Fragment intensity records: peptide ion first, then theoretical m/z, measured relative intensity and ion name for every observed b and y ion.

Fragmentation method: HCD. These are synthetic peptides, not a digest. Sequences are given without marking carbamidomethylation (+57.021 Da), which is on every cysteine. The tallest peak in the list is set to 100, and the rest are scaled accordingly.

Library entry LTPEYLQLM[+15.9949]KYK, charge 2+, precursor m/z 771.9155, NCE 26
664.850|100 y10^2+, 1328.692|8 y10, 715.373|7 y11^2+, 215.139|5 b2, 939.533|3 y7, 1102.597|3 y8, 310.176|2 y2, 551.802|2 y8^2+
698.391|2 y5, 826.449|2 y6, 147.113|1 y1, 585.307|1 y4

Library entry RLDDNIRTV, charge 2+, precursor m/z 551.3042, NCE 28
500.246|100 b4, 602.362|93 y5, 442.241|48 b7^2+, 717.389|46 y6, 385.219|42 b3, 614.289|21 b5, 492.765|17 b8^2+, 727.373|15 b6
219.134|14 y2, 945.500|14 y8, 832.416|11 y7, 270.192|4 b2, 488.319|4 y4, 118.086|2 y1

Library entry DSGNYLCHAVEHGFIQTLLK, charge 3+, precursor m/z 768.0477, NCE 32
826.932|100 y14^2+, 883.475|86 y15^2+, 919.561|74 y8, 147.113|56 y1, 260.197|52 y2, 374.131|52 b4, 746.917|51 y13^2+, 965.006|50 y16^2+
203.066|46 b2, 528.814|44 y9^2+, 537.194|44 b5, 1056.620|32 y9, 1050.538|27 y18^2+, 1246.516|26 b11, 715.471|24 y6, 850.878|24 b15^2+
1185.663|23 y10, 602.387|21 y5, 794.336|21 b14^2+, 862.540|21 y7, 474.329|20 y4, 720.802|19 b13^2+, 914.907|18 b16^2+, 373.281|17 y3
1018.405|17 b9, 1284.731|17 y11, 1117.473|14 b10, 692.291|13 b12^2+, 1355.768|13 y12, 593.335|12 y10^2+, 260.088|10 b3, 642.869|10 y11^2+
650.278|9 b6

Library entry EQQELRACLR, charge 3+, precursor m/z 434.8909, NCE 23
523.282|100 y8^2+, 459.253|72 y7^2+, 394.732|54 y6^2+, 338.190|33 y5^2+, 258.108|7 b2, 587.311|6 y9^2+, 519.271|5 y4, 448.234|3 y3

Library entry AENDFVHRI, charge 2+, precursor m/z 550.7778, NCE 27
900.469|100 y7, 425.262|81 y3, 450.738|77 y7^2+, 524.330|64 y4, 671.399|61 y5, 201.087|56 b2, 786.426|45 y6, 288.203|42 y2
485.230|31 b8^2+, 515.259|30 y8^2+, 430.157|23 b4, 315.130|15 b3, 813.353|11 b7, 577.225|9 b5, 132.102|6 y1, 336.203|6 y5^2+

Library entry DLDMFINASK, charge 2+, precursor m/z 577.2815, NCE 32
925.445|100 y8, 344.145|68 b3, 679.377|67 y6, 229.118|56 b2, 419.225|41 y4, 810.418|41 y7, 532.309|39 y5, 305.182|15 y3
234.145|12 y2, 147.113|5 y1, 475.186|5 b4, 622.254|3 b5

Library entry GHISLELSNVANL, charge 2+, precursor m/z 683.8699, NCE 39
637.330|100 b6, 195.088|86 b2, 308.172|59 b3, 750.414|41 b7, 395.204|32 b4, 246.145|26 y2, 951.489|26 b9, 508.288|22 b5
837.446|20 b8, 132.102|10 y1, 375.711|6 b7^2+, 1050.558|6 b10, 419.227|4 b8^2+, 525.783|4 b10^2+, 317.182|3 y3, 319.169|3 b6^2+
1121.595|3 b11, 476.248|2 b9^2+, 530.293|2 y5

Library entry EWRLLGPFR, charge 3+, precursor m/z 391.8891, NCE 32
476.262|100 y4, 175.119|47 y1, 419.240|40 y3, 322.187|36 y2, 210.124|25 y3^2+, 522.809|13 y8^2+, 472.230|11 b3, 429.769|10 y7^2+
589.346|10 y5, 585.314|5 b4, 238.634|3 y4^2+, 702.430|2 y6

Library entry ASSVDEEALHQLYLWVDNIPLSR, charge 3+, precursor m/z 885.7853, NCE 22
472.288|100 y4, 814.442|78 y7, 913.510|61 y8, 1092.534|56 b19^2+, 1099.589|48 y9, 871.923|42 b15^2+, 778.883|41 b14^2+, 722.341|37 b13^2+
1556.759|30 b14, 550.298|23 y9^2+, 921.457|22 b16^2+, 640.810|18 b12^2+, 699.415|17 y6, 1212.674|17 y10, 1443.675|15 b13, 1280.612|13 b12
585.372|11 y5, 1035.992|11 b18^2+, 1156.089|9 y19^2+, 606.840|8 y10^2+, 584.267|7 b11^2+, 877.473|7 y14^2+, 1375.737|6 y11, 262.151|5 y2
688.372|5 y11^2+, 978.971|5 b17^2+, 175.119|4 y1, 1167.528|4 b11, 969.533|3 y16^2+, 1098.576|3 y18^2+, 1205.624|3 y20^2+, 1249.140|3 y21^2+
1742.838|3 b15, 159.076|2 b2, 1034.055|2 y17^2+, 375.235|1 y3, 460.204|1 b5, 1039.469|1 b10, 1197.602|1 b21^2+